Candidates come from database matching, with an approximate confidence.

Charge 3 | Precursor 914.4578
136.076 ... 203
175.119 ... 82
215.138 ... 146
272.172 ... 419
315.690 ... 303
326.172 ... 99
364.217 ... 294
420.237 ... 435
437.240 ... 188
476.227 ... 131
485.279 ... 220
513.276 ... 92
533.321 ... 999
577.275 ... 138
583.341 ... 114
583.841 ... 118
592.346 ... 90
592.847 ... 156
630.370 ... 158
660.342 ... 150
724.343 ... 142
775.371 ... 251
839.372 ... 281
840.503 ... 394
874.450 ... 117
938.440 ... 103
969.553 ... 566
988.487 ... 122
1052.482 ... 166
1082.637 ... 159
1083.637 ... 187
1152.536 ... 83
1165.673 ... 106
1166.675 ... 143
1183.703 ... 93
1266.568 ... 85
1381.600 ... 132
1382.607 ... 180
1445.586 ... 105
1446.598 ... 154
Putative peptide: (+304.21)-DLPPIELTLDDYNVDFTGM(+15.99)PR, 0.99
Mods: an iTRAQ 8-plex tag on the N-terminus and oxidation on M19 | Molecular formula: C115[13C]7H189N28[15N]O40S | Calculated mass: 2740.3573 Da | Bond coverage: 16 of 20 | Observed mass: 2740.352 Da | Order not fixed by the main ion series: P4-I5, D10-Y12, G18-M19
Ions assigned:
m/z 533.321: b2
m/z 969.553: b6
m/z 420.237: b1
m/z 272.172: y2
m/z 840.503: b5
m/z 839.372: y7
m/z 775.371: y7-CH4SO
m/z 136.076: imm(Y)
m/z 437.240: int(PPIE)
m/z 1083.637: b7 isotope
m/z 1382.607: y12-CH4SO isotope
m/z 1052.482: y9
m/z 1082.637: b7
m/z 630.370: b3
m/z 1446.598: y12 isotope
m/z 660.342: y6-CH4SO
m/z 215.138: int(LT)
m/z 1166.675: b8-H2O isotope
m/z 724.343: y6
m/z 577.275: y5
m/z 1381.600: y12-CH4SO
m/z 476.227: y4
m/z 988.487: y9-CH4SO
m/z 1165.673: b8-H2O
m/z 1445.586: y12
m/z 938.440: y8
m/z 1183.703: b8
m/z 513.276: y5-CH4SO
m/z 1266.568: y11-CH4SO
m/z 175.119: y1

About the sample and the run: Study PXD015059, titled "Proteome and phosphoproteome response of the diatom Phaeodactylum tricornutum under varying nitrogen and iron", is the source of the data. organism=Phaeodactylum tricornutum. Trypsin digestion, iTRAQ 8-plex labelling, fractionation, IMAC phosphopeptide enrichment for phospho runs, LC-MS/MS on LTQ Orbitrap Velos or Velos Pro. Experimental condition: material: cells. Protease used: trypsin. Spectra were acquired on LTQ Orbitrap Velos.